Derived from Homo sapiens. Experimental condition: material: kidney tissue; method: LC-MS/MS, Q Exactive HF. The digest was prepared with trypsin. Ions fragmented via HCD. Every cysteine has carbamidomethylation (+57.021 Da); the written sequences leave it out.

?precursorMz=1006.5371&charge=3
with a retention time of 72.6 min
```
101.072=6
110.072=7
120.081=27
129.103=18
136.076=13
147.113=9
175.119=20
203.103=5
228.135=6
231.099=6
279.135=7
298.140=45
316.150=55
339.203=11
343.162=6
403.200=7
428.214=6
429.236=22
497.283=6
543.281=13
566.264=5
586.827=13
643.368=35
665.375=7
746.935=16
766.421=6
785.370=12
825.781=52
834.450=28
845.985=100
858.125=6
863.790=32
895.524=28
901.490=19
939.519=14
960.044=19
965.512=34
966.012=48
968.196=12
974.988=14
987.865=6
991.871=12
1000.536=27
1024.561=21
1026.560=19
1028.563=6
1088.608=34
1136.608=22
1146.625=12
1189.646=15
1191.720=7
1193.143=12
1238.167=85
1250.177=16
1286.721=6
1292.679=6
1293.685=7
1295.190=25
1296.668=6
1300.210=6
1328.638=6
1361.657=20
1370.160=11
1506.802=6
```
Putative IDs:
1. DSILNPSDKEEVPTPTLGSITIPRPQGR (confidence 0.90)
Modifications: none
Molecular formula: C130H217N37O45
Calculated monoisotopic mass: 3016.5829 Da
Error: +2.2 ppm
Taxon: Homo sapiens
Measured neutral mass: 3016.589 Da
Labelled peaks: 845.985 y16++, 1238.167 y23++, 316.150 b3, 298.140 b3-H2O, 1088.608 y20++, 895.524 y17++, 1000.536 precursor-H2O+++, 1295.190 y24++, 429.236 b4, 1024.561 y19++, 175.119 y1, 901.490 y25+++, 960.044 y18++, 746.935 y14++, 1189.646 y22++, 543.281 b5, 968.196 y27+++, 228.135 LN internal, 101.072 immonium Q, 428.214 PSDK internal